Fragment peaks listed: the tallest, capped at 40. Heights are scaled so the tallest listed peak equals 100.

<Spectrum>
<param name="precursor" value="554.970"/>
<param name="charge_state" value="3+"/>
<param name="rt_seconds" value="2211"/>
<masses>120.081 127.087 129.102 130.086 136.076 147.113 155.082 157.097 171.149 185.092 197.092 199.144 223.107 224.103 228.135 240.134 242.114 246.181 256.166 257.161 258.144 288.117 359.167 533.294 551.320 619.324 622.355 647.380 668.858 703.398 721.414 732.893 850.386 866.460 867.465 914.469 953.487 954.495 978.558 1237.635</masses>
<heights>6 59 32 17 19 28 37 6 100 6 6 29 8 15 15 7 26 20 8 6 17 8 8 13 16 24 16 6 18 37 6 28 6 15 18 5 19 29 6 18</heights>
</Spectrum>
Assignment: VVGAVGSDEKVAYLQK - 0.90
Modifications: none
Molecular formula: C74H123N19O24
Calculated monoisotopic mass: 1661.8988 Da
Intensity explained: 54%
Cleavages seen: 9 of 15
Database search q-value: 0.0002
Source protein: Prostaglandin reductase 1 (PTGR1, Q14914)
Residues: 169-184
Protein's organism: Homo sapiens
Annotated peaks: y1-18 = 129.102; y1-17 = 130.086; imm(Y) = 136.076; y1 = 147.113; VG internal = 157.097; a2 = 171.149; b2 = 199.144; VGA internal = 228.135; b3 = 256.166; y2-18 = 257.161; y2-17 = 258.144; y4 = 551.320; y11^2 = 619.324; y5 = 622.355; y12^2 = 668.858; y6 = 721.414; y14^2 = 732.893; y8 = 978.558; y11 = 1237.635

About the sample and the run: Origin (species): Homo sapiens. Recorded for this sample: run type: fraction series; material: kidney cortex biopsy, pooled; fraction: gel slice 15. Peptides were generated by digestion with trypsin. Spectra from Q Exactive HF.